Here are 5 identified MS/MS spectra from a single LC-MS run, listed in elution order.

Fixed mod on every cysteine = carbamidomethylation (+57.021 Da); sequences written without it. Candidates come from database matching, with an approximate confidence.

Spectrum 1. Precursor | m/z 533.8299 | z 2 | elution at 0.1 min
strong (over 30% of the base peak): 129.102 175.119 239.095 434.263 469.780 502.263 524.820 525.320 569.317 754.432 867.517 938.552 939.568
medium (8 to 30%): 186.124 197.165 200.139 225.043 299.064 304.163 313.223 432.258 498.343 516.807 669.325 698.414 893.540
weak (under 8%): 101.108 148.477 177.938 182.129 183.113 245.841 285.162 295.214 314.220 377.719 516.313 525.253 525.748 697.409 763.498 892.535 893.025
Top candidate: KALGKHKER
Certainty: 0.99
PTMs: none
Error: +4.2 ppm
Fragment ions:
101.108: a_1
175.119: y_1
182.129: b_2-H2O
183.113: b_2-NH3
186.124: int(GK)
200.139: b_2
285.162: y_4++
295.214: b_3-H2O
304.163: y_2
313.223: b_3
377.719: y_6++
432.258: y_3
434.263: y_7++
469.780: y_8++
498.343: b_5
524.820: precursor-H2O++
525.320: precursor-NH3++
569.317: y_4
697.409: y_5
754.432: y_6
763.498: b_7
867.517: y_7
892.535: b_8
938.552: y_8

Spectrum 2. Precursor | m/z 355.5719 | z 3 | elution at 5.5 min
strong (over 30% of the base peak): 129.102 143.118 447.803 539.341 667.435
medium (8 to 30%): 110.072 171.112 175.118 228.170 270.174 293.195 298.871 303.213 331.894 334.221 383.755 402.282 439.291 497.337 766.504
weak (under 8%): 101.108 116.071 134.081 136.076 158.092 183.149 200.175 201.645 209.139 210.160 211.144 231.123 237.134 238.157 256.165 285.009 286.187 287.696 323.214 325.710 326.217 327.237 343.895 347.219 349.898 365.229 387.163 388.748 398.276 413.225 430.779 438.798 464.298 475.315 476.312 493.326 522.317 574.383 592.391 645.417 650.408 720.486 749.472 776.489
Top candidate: AVKVKHVKR
Certainty: 0.99
PTMs: none
Error: -3.7 ppm
Fragment ions:
101.108: imm(K)
110.072: imm(H)
143.118: a_2
158.092: y_1-NH3
171.112: b_2
175.118: y_1
200.175: int(VK-CO)
201.645: y_3++
209.139: int(HV-CO)
228.170: int(VK)
237.134: int(HV)
270.174: y_4++
286.187: y_2-NH3
298.871: y_7+++
303.213: y_2
323.214: b_6-H2O++
325.710: y_5-NH3++
327.237: int(VKV)
331.894: y_8+++
334.221: y_5++
349.898: precursor-NH3+++
365.229: int(VKH)
383.755: y_6++
398.276: b_4
402.282: y_3
439.291: y_7-NH3++
447.803: y_7++
464.298: int(VKHV)
493.326: int(KVKH)
497.337: y_8++
522.317: y_4-NH3
539.341: y_4
645.417: b_6-H2O
650.408: y_5-NH3
667.435: y_5
749.472: y_6-NH3
766.504: y_6

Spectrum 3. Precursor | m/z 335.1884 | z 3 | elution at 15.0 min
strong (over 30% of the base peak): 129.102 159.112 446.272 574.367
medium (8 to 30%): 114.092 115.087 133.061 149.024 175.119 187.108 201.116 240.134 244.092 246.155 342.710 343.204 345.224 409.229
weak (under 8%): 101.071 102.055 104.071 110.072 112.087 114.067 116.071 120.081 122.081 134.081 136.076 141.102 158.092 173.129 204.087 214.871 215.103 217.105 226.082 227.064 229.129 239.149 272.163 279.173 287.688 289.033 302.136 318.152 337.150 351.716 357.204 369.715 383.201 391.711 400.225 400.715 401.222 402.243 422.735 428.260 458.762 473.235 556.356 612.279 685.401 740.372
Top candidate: SVDQKTVAR
Certainty: 0.99
PTMs: none
Error: -2.4 ppm
Fragment ions:
101.071: imm(Q)
112.087: imm(R-NH3)
158.092: y_1-NH3
159.112: a_2
175.119: y_1
187.108: b_2
215.103: int(VD)
229.129: y_2-NH3
244.092: int(DQ)
246.155: y_2
272.163: int(TVA)
279.173: y_5-NH3++
287.688: y_5++
302.136: b_3
342.710: y_6-H2O++
343.204: y_6-NH3++
345.224: y_3
351.716: y_6++
400.225: y_7-H2O++
400.715: y_7-NH3++
409.229: y_7++
428.260: y_4-H2O
446.272: y_4
458.762: y_8++
473.235: int(DQKT)
556.356: y_5-H2O
574.367: y_5
685.401: y_6-NH3

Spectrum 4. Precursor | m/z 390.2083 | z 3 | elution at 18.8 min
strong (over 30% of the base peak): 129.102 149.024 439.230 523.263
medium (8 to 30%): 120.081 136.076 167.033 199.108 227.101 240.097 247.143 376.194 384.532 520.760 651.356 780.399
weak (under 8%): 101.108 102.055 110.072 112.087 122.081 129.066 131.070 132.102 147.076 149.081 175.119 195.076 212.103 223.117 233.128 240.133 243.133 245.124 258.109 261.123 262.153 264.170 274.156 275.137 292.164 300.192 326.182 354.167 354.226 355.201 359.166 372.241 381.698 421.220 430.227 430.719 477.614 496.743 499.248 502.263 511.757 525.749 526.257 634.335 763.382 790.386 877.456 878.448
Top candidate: KYPEKFNSR
Certainty: 0.99
PTMs: none
Error: -0.5 ppm
Fragment ions:
101.108: a_1
102.055: imm(E)
112.087: imm(R-NH3)
120.081: imm(F)
136.076: imm(Y)
175.119: y_1
199.108: int(PE-CO)
227.101: int(PE)
233.128: int(YP-CO)
245.124: y_2-NH3
261.123: int(YP)
262.153: y_2
264.170: a_2
274.156: b_2-H2O
275.137: b_2-NH3
292.164: b_2
326.182: y_5++
359.166: y_3-NH3
376.194: y_3
381.698: y_6-H2O++
384.532: precursor-NH3+++
430.227: y_7-H2O++
430.719: y_7-NH3++
439.230: y_7++
502.263: int(PEKF)
511.757: y_8-H2O++
520.760: y_8++
523.263: y_4
634.335: y_5-NH3
651.356: y_5
780.399: y_6
877.456: y_7

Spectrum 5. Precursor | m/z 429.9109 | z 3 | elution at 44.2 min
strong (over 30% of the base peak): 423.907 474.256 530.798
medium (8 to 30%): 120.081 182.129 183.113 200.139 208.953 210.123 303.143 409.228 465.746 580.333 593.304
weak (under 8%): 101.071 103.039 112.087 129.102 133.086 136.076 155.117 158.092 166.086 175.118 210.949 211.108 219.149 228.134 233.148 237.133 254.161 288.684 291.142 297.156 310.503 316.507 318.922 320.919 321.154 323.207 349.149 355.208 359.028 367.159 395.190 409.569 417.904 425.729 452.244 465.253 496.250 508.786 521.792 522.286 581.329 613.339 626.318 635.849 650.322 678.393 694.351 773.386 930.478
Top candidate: QVIPRTPSSFR
Certainty: 0.99
PTMs: none
Error: +1.0 ppm
Fragment ions:
101.071: a_1
112.087: imm(R-NH3)
120.081: imm(F)
158.092: y_1-NH3
175.118: y_1
200.139: a_2
210.123: b_2-H2O
211.108: b_2-NH3
228.134: b_2
254.161: int(PR)
288.684: b_5-H2O++
297.156: y_5++
316.507: y_8+++
323.207: b_3-H2O
355.208: int(PRT)
423.907: precursor-H2O+++
425.729: y_7++
465.253: y_8-H2O++
465.746: y_8-NH3++
474.256: y_8++
496.250: y_4
521.792: y_9-H2O++
522.286: y_9-NH3++
530.798: y_9++
580.333: y_10++
593.304: y_5
678.393: b_6-NH3
694.351: y_6
930.478: y_8-NH3

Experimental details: The biological material was derived from Homo sapiens. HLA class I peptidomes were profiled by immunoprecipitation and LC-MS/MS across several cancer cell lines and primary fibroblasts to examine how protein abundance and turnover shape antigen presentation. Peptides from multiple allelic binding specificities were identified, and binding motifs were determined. Sample details: strain: HCC1143; material: cells; extract: HLA class I bound peptides (immunoprecipitation); method: Q Exactive. Fragmentation by HCD.